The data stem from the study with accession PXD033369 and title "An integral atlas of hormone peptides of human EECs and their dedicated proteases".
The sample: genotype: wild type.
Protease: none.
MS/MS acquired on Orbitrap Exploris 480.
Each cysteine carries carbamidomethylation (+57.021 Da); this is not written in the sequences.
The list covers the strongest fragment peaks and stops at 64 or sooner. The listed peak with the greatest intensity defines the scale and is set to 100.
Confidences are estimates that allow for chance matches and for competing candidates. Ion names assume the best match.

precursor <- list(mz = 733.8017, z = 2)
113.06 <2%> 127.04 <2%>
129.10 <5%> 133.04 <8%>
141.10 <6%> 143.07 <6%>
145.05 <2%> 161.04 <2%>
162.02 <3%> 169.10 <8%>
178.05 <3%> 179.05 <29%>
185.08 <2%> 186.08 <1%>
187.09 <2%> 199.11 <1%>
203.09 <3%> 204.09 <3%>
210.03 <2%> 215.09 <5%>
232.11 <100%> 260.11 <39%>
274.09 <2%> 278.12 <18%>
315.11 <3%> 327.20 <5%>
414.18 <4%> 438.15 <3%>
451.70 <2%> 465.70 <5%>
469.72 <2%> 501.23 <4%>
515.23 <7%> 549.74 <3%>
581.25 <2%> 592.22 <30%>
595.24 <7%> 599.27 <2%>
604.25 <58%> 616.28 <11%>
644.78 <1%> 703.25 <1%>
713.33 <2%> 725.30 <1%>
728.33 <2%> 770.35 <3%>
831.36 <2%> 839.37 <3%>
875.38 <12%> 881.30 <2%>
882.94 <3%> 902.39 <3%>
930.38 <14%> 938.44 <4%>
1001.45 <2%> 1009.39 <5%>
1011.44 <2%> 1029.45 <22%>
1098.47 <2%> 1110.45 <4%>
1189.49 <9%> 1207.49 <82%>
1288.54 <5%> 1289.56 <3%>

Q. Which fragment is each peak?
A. a1 133.04, y1-H2O 161.04, y1 179.05, internal-PT 199.11, a2 232.11, b2 260.11, y2 278.12, internal-PGC 315.11, internal-PTK 327.20, internal-PGCV 414.18, y3 438.15, b9(2+) 515.23, y5 592.22, b10(2+) 595.24, y10(2+) 604.25, internal-PTKCE 616.28, b11(2+) 644.78, y6-H2O 703.25, internal-PTKCEP 713.33, b6-H2O 728.33, b7 875.38, y7 881.30, y8 1009.39, b9-H2O 1011.44, b9 1029.45, y9 1110.45, b10 1189.49, y10 1207.49, b11 1288.54

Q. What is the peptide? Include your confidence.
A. CVPTKCEPGCVC
Reliability: 0.99